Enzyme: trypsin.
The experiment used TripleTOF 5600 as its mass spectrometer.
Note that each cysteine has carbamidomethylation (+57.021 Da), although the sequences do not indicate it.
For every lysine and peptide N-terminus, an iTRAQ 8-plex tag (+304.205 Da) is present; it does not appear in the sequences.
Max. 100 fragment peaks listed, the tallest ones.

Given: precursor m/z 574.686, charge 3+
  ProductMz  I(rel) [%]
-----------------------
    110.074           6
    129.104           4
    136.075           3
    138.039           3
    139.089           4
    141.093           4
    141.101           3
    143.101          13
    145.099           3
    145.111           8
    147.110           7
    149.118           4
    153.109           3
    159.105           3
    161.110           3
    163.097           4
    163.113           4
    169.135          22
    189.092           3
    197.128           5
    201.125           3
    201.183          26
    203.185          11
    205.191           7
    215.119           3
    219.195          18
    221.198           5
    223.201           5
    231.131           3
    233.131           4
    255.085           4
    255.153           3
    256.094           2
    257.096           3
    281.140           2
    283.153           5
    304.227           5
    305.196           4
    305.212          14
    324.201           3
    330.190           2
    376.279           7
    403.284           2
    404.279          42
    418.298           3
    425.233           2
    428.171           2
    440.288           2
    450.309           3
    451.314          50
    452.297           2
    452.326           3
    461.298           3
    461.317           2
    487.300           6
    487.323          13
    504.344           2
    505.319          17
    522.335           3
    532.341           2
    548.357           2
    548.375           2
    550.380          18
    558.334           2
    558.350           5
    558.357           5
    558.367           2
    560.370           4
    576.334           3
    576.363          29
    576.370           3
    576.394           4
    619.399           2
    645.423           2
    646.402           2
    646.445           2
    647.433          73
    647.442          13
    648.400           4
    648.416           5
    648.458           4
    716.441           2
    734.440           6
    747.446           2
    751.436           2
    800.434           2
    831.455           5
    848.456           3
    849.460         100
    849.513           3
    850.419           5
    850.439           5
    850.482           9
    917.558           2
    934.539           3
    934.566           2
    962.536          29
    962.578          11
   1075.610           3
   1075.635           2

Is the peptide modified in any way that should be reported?
The answer is no.

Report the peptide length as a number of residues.
It contains 11 residues.

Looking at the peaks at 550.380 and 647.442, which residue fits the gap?
The gap equals 97.062 and corresponds to proline (P), which has a residue mass of 97.053.

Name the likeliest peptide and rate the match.
VTAASDLIPVK
Estimated probability: 99%

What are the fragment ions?
451.314 = y1 | 550.380 = y2 | 647.442 = y3 | 404.279 = b1 | 505.319 = b2 | 576.363 = b3 | 734.440 = b5 | 849.460 = b6 | 962.536 = b7 | 1075.635 = b8 | 487.323 = b2-H2O | 558.357 = b3-H2O | 831.455 = b6-H2O | 376.279 = a1 | 548.375 = a3 | 197.128 = int PV | 305.212 = whole tag

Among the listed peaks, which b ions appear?
b1, b2, b3, b5, b6, b7 and b8.